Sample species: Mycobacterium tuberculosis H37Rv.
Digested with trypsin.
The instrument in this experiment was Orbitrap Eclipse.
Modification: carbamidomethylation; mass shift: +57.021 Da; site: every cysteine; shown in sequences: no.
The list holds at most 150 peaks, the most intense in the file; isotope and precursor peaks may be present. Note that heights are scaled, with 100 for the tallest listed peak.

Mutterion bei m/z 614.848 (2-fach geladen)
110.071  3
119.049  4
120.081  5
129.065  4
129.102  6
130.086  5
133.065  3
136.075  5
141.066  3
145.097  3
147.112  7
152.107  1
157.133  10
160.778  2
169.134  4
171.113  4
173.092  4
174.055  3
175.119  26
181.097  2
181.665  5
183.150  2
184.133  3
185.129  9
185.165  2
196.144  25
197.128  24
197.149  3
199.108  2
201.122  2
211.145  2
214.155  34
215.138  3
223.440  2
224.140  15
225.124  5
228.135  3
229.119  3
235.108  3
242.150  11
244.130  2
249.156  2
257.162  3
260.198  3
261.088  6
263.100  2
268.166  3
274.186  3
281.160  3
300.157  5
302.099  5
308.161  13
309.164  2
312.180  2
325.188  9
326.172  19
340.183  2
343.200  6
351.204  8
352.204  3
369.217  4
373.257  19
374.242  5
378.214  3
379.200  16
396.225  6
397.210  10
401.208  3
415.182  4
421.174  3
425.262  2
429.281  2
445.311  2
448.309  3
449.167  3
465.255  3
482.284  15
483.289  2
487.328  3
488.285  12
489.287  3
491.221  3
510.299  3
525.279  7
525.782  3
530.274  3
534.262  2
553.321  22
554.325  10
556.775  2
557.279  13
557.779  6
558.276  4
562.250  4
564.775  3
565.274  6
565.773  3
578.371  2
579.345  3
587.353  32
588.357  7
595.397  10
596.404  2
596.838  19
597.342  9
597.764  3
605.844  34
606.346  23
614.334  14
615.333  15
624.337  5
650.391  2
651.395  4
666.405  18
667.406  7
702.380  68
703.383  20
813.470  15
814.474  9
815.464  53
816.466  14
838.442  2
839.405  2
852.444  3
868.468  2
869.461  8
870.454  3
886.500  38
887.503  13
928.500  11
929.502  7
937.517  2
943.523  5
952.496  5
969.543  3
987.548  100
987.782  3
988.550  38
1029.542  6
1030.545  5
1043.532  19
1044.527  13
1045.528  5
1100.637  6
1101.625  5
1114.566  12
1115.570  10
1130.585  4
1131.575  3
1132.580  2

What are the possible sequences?
  QLTALDVDVVR (confidence 0.99)

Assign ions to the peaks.
145.10 [int(TA-CO)], 173.09 [int(TA)], 175.12 [y1], 197.13 [int(LT-H2O)], 201.12 [int(LD-CO)], 214.16 [a2], 215.14 [int(LT)], 224.14 [b2-H2O], 225.12 [b2-NH3], 229.12 [int(LD)], 242.15 [b2], 257.16 [y2-NH3], 274.19 [y2], 325.19 [b3-H2O], 326.17 [b3-NH3], 343.20 [b3], 373.26 [y3], 396.23 [b4-H2O], 397.21 [b4-NH3], 488.29 [y4], 489.29 [y4 M+1], 510.30 [b5-NH3], 587.35 [y5], 588.36 [y5 M+1], 605.84 [precursor-H2O++], 606.35 [precursor-H2O++ M+1], 624.34 [b6-H2O], 702.38 [y6], 703.38 [y6 M+1], 815.46 [y7], 816.47 [y7 M+1], 886.50 [y8], 887.50 [y8 M+1], 969.54 [y9-H2O], 987.55 [y9], 988.55 [y9 M+1], 1100.64 [y10]
Another precursor seems to contribute: IADDFLAGLHR/2 at m/z 614.33, with 185.13 [b2], 300.16 [b3], 312.18 [y2], 415.18 [b4], 425.26 [y3], 482.28 [y4], 553.32 [y5], 562.25 [b5], 666.41 [y6], 813.47 [y7], 928.50 [y8], 1043.53 [y9], 1114.57 [y10]